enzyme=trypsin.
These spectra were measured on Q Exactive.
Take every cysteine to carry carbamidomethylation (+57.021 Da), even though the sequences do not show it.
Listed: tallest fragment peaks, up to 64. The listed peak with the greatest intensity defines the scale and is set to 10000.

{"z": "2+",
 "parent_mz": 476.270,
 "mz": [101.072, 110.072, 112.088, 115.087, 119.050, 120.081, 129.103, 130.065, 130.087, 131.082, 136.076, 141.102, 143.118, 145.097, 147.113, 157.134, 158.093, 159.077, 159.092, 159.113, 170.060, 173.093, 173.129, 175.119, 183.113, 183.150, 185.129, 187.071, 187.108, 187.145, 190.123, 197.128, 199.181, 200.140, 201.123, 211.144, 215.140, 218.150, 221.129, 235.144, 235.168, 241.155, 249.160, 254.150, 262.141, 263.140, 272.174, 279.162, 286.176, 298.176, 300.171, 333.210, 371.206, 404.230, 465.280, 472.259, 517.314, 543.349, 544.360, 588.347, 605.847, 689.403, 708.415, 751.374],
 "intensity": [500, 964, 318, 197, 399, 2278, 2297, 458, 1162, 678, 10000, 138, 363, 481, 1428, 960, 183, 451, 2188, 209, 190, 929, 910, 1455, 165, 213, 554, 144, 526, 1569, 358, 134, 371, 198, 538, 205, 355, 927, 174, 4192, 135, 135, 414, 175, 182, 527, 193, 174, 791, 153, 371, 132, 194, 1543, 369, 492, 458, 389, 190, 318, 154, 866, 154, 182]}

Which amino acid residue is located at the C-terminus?
It is lysine (K).

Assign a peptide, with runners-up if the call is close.
YVTAIWAK (confidence 0.99)

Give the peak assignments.
136.076  Imm-Y
235.144  a2+
129.103  y1-H2O+
159.092  Imm-W
404.230  y3+
147.113  y1+
130.087  y1-NH3+
157.134  int(AI-CO)
173.093  int(TA)
218.150  y2+
689.403  y6+
286.176  int(TAI)
185.129  int(AI)
201.123  y2-NH3+
263.140  b2+
472.259  int(TAIW)
145.097  int(TA-CO)
517.314  y4+
300.171  int(IW)
588.347  y5+
200.140  y2-H2O+
371.206  int(AIW)
272.174  int(IW-CO)